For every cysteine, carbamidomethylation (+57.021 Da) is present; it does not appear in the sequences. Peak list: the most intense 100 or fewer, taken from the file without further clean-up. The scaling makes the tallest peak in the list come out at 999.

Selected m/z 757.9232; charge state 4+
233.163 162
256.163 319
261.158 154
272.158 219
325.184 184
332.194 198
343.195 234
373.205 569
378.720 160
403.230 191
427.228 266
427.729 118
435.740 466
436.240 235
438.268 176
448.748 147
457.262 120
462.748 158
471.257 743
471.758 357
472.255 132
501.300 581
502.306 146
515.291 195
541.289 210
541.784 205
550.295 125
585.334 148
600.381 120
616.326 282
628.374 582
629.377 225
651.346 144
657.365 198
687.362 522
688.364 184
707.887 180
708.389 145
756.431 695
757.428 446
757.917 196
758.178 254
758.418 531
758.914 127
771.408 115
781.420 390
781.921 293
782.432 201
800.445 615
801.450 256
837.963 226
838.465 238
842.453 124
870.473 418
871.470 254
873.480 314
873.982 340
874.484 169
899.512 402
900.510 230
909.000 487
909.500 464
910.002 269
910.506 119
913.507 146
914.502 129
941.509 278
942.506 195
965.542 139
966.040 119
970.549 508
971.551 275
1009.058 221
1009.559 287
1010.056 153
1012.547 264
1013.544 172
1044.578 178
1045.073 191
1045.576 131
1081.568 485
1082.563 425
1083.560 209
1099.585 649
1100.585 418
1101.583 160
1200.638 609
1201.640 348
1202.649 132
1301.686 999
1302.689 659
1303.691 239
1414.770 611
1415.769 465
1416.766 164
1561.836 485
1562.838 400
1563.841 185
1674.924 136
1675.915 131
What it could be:
  VTRSALQNAASIAALFLTTEAVIADKPEK (99%)
Modifications: none; Formula: C134H226N36O43; Mass error: +1.1 ppm; Intensity explained: 86%; Precursor neutral mass: 3027.664 Da; Order not shown by the fragments: V1-A5, P27-K29
Fragment ions: 373.205 y3, 501.300 y4, 616.326 y5, 687.362 y6, 800.445 y7, 899.512 y8, 970.549 y9, 1200.638 y11, 1301.686 y12, 651.346 y12(2+), 1414.770 y13, 707.887 y13(2+), 1561.836 y14, 781.420 y14(2+), 1674.924 y15, 837.963 y15(2+), 873.480 y16(2+), 909.000 y17(2+), 1009.058 y19(2+), 1044.578 y20(2+), 515.291 b5, 628.374 b6, 378.720 b7(2+), 870.473 b8, 435.740 b8(2+), 941.509 b9, 471.257 b9(2+), 1012.547 b10, 1099.585 b11, 550.295 b11(2+), 965.542 b19(2+), 427.228 b4-NH3, 462.748 b9-NH3(2+), 1081.568 b11-H2O, 541.289 b11-H2O(2+), 600.381 a6, 757.917 precursor(4+), 233.163 LF-CO internal, 256.163 IAA internal, 261.158 LF internal, 272.158 SAL internal, 332.194 ALF internal, 343.195 AASI internal, 403.230 AALF internal, 436.240 b8(2+) isotope, 471.758 b9(2+) isotope, 502.306 y4 isotope, 629.377 b6 isotope, 688.364 y6 isotope, 708.389 y13(2+) isotope, 781.921 y14(2+) isotope, 801.450 y7 isotope, 838.465 y15(2+) isotope, 871.470 b8 isotope, 873.982 y16(2+) isotope, 874.484 y16(2+) 2nd isotope, 900.510 y8 isotope, 909.500 y17(2+) isotope, 910.002 y17(2+) 2nd isotope, 910.506 y17(2+) 3rd isotope, 942.506 b9 isotope, 966.040 b19(2+) isotope, 971.551 y9 isotope, 1009.559 y19(2+) isotope, 1010.056 y19(2+) 2nd isotope, 1013.544 b10 isotope, 1045.073 y20(2+) isotope, 1045.576 y20(2+) 2nd isotope, 1082.563 b11-H2O isotope, 1083.560 b11-H2O 2nd isotope, 1100.585 b11 isotope, 1101.583 b11 2nd isotope, 1201.640 y11 isotope, 1202.649 y11 2nd isotope, 1302.689 y12 isotope, 1303.691 y12 2nd isotope, 1415.769 y13 isotope, 1416.766 y13 2nd isotope, 1562.838 y14 isotope, 1563.841 y14 2nd isotope, 1675.915 y15 isotope

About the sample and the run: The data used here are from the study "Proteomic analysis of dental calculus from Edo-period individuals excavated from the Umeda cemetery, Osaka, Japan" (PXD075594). Palaeoproteomic analysis of dental calculus from premodern commoners buried in an urban cemetery, used to identify dietary proteins and assess the accessibility of food items. Calculus from each individual was extracted separately, and EDTA and pellet fractions were analysed by LC-MS/MS alongside bone collagen stable isotope analysis. Sample details: organism: Homo sapiens; material: dental calculus (archaeological). The protein sample was treated with trypsin for digestion. The peptide ions were fragmented by HCD; the mass spectrometer was Q Exactive Plus.